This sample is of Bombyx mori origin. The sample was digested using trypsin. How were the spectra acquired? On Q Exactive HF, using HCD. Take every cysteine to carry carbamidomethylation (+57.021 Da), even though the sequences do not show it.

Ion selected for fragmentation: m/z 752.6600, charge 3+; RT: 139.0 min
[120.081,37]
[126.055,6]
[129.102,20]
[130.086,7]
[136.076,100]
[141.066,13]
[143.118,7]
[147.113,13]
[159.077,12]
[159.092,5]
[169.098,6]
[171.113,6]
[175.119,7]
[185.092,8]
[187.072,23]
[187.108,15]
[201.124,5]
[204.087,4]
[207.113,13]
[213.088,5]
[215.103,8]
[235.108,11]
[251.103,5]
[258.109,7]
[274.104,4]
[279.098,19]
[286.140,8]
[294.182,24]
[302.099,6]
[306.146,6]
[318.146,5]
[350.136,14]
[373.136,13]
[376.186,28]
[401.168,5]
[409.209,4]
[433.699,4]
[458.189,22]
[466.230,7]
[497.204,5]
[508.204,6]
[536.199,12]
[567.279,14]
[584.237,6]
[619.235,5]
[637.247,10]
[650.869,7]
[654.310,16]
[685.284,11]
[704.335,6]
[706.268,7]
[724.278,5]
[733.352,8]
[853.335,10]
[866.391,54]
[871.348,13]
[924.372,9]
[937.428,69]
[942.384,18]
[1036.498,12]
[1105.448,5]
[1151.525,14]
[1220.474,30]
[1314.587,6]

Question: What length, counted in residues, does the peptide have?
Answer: It contains 21 residues.

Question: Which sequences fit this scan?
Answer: ADADYTSFAYDVADPSTGDFK
Estimated confidence: 0.99

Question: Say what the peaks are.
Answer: {"147.113": "y1", "294.182": "y2", "409.209": "y3", "466.230": "y4", "567.279": "y5", "654.310": "y6", "376.186": "y7++", "866.391": "y8", "433.699": "y8++", "937.428": "y9", "1036.498": "y10", "1151.525": "y11", "1314.587": "y12", "187.072": "b2", "258.109": "b3", "373.136": "b4", "536.199": "b5", "637.247": "b6", "724.278": "b7", "871.348": "b8", "942.384": "b9", "1105.448": "b10", "1220.474": "b11", "129.102": "y1-H2O", "130.086": "y1-NH3", "733.352": "y7-H2O", "619.235": "b6-H2O", "706.268": "b7-H2O", "853.335": "b8-H2O", "924.372": "b9-H2O", "159.077": "a2", "508.204": "a5", "143.118": "internal-VA-CO", "171.113": "internal-VA", "185.092": "internal-PS", "187.108": "internal-DV-CO", "207.113": "internal-SF-CO", "213.088": "internal-DP", "215.103": "internal-DV", "235.108": "internal-SF", "251.103": "internal-DY-CO", "274.104": "internal-TGD", "279.098": "internal-DY", "286.140": "internal-DVA", "302.099": "internal-DAD", "306.146": "internal-SFA", "350.136": "internal-ADY", "401.168": "internal-DVAD", "458.189": "internal-PSTGD", "497.204": "internal-FAYD", "120.081": "imm F", "136.076": "imm Y"}

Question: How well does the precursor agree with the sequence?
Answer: The computed m/z is 752.6587; the error is therefore +1.7 ppm.

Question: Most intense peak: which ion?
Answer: m/z: 136.076 | Ion: imm Y | Description: the immonium ion of tyrosine

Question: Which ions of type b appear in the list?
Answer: b2, b3, b4, b5, b6, b7, b8, b9, b10 and b11.

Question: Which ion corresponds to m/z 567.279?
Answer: The m/z 567.279 peak is y5, meaning the last 5 residues (TGDFK), charge 1+.